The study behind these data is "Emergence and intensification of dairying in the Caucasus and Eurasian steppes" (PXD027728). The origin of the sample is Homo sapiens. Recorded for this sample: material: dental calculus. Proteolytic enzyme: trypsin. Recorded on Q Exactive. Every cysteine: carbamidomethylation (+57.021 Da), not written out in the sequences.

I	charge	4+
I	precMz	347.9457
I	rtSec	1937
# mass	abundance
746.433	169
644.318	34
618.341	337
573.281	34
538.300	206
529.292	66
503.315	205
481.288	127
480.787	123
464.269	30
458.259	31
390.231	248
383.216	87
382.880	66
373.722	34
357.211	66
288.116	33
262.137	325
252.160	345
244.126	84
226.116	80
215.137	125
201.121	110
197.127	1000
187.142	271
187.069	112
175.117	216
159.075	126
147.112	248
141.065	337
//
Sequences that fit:
#1 ELAN[+0.9840]TIKN[+0.9840]IKDK (0.98)
Modified residues: deamidation on N4 and deamidation on N8; Monoisotopic mass: 1387.7559 Da; Precursor error: -1.6 ppm; Matched intensity: 60%; Backbone bonds with an ion: 9 of 11; Source protein: Protein S100-A12 (S100A12, P80511); Residues: 40-51; Order not fixed by the main ion series: E1-L2, T5-I6
Fragment assignments:
  252.160 y4 2+
  618.341 y5
  262.137 y2
  390.231 y3
  147.112 y1
  538.300 y9 2+
  503.315 y4
  746.433 y6
  481.288 y8 2+ iso1
  159.075 internal AN[+0.9840]-CO
  215.137 a2
  480.787 y8 2+
  187.069 internal AN[+0.9840]
  383.216 y10 3+ iso1
  244.126 y2-H2O
  529.292 y9-H2O 2+
  357.211 internal IKN[+0.9840]
  382.880 y10 3+
  373.722 y6 2+
  288.116 internal AN[+0.9840]T
  458.259 internal N[+0.9840]TIK